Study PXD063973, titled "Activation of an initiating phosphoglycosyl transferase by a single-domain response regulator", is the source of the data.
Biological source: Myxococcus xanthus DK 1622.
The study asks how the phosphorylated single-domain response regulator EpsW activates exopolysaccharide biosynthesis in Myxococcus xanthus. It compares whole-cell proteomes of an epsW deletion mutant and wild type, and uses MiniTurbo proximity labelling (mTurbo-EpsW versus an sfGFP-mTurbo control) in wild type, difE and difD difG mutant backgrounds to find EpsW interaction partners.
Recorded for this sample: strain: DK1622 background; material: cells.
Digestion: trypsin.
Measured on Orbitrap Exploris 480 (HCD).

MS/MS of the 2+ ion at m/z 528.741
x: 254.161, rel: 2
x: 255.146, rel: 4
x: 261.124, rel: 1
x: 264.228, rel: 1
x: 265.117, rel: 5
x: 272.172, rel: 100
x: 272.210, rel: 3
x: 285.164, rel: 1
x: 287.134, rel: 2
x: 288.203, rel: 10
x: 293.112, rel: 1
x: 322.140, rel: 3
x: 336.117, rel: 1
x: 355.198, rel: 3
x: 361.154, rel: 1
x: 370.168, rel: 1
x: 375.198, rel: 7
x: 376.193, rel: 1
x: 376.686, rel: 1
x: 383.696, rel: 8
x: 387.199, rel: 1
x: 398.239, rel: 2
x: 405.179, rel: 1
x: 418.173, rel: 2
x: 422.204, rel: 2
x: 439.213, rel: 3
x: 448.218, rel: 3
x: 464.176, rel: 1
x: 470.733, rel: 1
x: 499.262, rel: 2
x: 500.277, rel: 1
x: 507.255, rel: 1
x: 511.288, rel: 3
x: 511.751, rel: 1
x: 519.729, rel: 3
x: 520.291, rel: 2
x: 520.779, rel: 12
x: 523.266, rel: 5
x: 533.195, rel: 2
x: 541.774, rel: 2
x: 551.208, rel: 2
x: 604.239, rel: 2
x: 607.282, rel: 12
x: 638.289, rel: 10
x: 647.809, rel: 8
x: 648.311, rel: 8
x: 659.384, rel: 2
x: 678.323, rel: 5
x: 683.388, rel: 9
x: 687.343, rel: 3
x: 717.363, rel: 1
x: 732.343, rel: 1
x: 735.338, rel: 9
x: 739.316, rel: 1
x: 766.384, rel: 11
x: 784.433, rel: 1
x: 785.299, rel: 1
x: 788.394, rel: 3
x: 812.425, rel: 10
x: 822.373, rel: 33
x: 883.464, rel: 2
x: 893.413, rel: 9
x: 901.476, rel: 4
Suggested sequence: YASGAGYDPR (prob. 0.99)
Modifications: none; Elemental formula: C46H65N13O16; Theoretical neutral mass: 1055.4672 Da; Share of listed intensity explained: 51%; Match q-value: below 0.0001; Protein match: Peptidase, M48 (Ste24 endopeptidase) family (MXAN_5933, Q1CZV3); Taxon: Myxococcus xanthus; Precursor neutral mass: 1055.467 Da; Order not shown by the fragments: G6-Y7, P9-R10
Interpreted peaks:
x: 254.161, rel: 2, ion: y2-H2O+
x: 255.146, rel: 4, ion: y2-NH3+
x: 261.124, rel: 1, ion: unknown
x: 264.228, rel: 1, ion: unknown
x: 265.117, rel: 5, ion: unknown
x: 272.172, rel: 100, ion: y2+
x: 272.210, rel: 3, ion: unknown
x: 285.164, rel: 1, ion: unknown
x: 287.134, rel: 2, ion: int(ASGA)
x: 288.203, rel: 10, ion: unknown
x: 293.112, rel: 1, ion: unknown
x: 322.140, rel: 3, ion: b3+
x: 336.117, rel: 1, ion: int(GYD)
x: 355.198, rel: 3, ion: unknown
x: 361.154, rel: 1, ion: b4-H2O+
x: 370.168, rel: 1, ion: y3-NH3+
x: 375.198, rel: 7, ion: unknown
x: 376.193, rel: 1, ion: unknown
x: 376.686, rel: 1, ion: unknown
x: 383.696, rel: 8, ion: unknown
x: 387.199, rel: 1, ion: y3+
x: 398.239, rel: 2, ion: unknown
x: 405.179, rel: 1, ion: unknown
x: 418.173, rel: 2, ion: unknown
x: 422.204, rel: 2, ion: unknown
x: 439.213, rel: 3, ion: unknown
x: 448.218, rel: 3, ion: unknown
x: 464.176, rel: 1, ion: unknown
x: 470.733, rel: 1, ion: unknown
x: 499.262, rel: 2, ion: unknown
x: 500.277, rel: 1, ion: unknown
x: 507.255, rel: 1, ion: unknown
x: 511.288, rel: 3, ion: unknown
x: 511.751, rel: 1, ion: unknown
x: 519.729, rel: 3, ion: unknown
x: 520.291, rel: 2, ion: unknown
x: 520.779, rel: 12, ion: unknown
x: 523.266, rel: 5, ion: unknown
x: 533.195, rel: 2, ion: unknown
x: 541.774, rel: 2, ion: unknown
x: 551.208, rel: 2, ion: unknown
x: 604.239, rel: 2, ion: unknown
x: 607.282, rel: 12, ion: y5+
x: 638.289, rel: 10, ion: unknown
x: 647.809, rel: 8, ion: unknown
x: 648.311, rel: 8, ion: unknown
x: 659.384, rel: 2, ion: unknown
x: 678.323, rel: 5, ion: y6+
x: 683.388, rel: 9, ion: unknown
x: 687.343, rel: 3, ion: unknown
x: 717.363, rel: 1, ion: unknown
x: 732.343, rel: 1, ion: unknown
x: 735.338, rel: 9, ion: y7+
x: 739.316, rel: 1, ion: unknown
x: 766.384, rel: 11, ion: unknown
x: 784.433, rel: 1, ion: unknown
x: 785.299, rel: 1, ion: unknown
x: 788.394, rel: 3, ion: unknown
x: 812.425, rel: 10, ion: unknown
x: 822.373, rel: 33, ion: y8+
x: 883.464, rel: 2, ion: unknown
x: 893.413, rel: 9, ion: y9+
x: 901.476, rel: 4, ion: unknown